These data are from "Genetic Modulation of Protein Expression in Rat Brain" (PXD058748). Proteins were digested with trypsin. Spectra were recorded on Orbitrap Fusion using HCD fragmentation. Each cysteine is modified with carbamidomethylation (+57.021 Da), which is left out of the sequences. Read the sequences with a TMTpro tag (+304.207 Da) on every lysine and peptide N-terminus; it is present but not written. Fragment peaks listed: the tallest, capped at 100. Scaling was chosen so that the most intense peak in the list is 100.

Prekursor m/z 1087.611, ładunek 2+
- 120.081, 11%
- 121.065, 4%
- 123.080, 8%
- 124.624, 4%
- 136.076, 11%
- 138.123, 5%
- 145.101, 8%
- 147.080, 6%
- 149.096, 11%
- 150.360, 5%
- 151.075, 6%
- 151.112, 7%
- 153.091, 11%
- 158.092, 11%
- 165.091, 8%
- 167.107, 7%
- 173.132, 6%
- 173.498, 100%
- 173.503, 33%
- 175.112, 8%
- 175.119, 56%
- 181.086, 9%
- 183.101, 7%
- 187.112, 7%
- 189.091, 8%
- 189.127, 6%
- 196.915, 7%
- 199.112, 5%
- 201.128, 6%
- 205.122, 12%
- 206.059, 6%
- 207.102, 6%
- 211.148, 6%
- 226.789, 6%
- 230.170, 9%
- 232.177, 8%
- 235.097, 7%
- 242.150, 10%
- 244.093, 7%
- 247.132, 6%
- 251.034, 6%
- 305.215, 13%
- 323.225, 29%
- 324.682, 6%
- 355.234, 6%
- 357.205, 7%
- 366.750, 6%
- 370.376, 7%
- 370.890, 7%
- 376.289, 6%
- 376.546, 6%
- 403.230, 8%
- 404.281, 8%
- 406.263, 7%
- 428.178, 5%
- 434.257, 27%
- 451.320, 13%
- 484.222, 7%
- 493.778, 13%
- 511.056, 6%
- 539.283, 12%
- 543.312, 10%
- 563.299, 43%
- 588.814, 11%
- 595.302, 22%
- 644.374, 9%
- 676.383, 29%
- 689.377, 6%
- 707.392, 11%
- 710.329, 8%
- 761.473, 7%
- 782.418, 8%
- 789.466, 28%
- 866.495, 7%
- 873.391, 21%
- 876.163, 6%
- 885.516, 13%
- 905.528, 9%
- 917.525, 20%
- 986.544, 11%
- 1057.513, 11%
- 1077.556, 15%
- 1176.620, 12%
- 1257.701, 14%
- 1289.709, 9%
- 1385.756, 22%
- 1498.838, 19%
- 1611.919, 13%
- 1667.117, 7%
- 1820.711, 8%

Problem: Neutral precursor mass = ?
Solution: 2173.207 Da, i.e. (m/z − 1.00728) × 2.

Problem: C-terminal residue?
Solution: Arginine, written R.

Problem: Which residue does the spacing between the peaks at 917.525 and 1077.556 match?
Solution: The peaks are 160.031 apart, matching cysteine (C) with carbamidomethylation with residue mass 160.031.

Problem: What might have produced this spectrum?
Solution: EELLQCVLQLIQLDR (confidence 99%)

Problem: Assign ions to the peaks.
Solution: 158.09 = y1-NH3, 175.12 = y1, 305.22 = cleaved tag, 355.23 = int. LLQ, 403.23 = y3, 406.26 = a1, 434.26 = b1, 563.30 = b2, 644.37 = y5, 676.38 = b3, 761.47 = a4, 789.47 = b4, 885.52 = y7, 917.53 = b5, 1077.56 = b6, 1176.62 = b7, 1257.70 = y10, 1289.71 = b8, 1385.76 = y11, 1498.84 = y12, 1611.92 = y13

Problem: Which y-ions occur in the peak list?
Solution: y1, y3, y5, y7, y10, y11, y12 and y13.